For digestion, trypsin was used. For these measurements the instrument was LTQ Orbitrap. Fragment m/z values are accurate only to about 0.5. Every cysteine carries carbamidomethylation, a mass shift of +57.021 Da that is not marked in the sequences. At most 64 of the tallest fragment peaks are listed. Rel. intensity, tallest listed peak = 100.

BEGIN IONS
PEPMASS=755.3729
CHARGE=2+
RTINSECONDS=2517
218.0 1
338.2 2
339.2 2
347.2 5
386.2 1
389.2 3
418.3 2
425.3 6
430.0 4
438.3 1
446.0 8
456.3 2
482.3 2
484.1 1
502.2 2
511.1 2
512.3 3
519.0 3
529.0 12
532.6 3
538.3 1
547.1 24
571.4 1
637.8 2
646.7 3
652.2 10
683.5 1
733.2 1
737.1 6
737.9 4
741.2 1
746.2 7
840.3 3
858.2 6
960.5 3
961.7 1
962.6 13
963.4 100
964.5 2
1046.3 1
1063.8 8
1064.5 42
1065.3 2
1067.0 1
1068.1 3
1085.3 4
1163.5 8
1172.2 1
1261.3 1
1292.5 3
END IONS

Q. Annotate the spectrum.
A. y9 = 963.4; y10 = 1064.5; b5 = 547.1; b5-H2O = 529.0; y6 = 652.2; y11 = 1163.5; b4 = 446.0; p-H2O++ = 746.2; b8 = 858.2; b3 = 347.2; b10 = 1085.3; b8-H2O = 840.3; a5 = 519.0; y12++ = 646.7; y12 = 1292.5; y10++ = 532.6; y9 isotope = 964.5; y9++ = 482.3; y3 = 338.2; y10 isotope = 1065.3; b7-H2O = 741.2

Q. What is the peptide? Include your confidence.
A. GCEVTPDVNISGQK(+6)
Match confidence: 0.99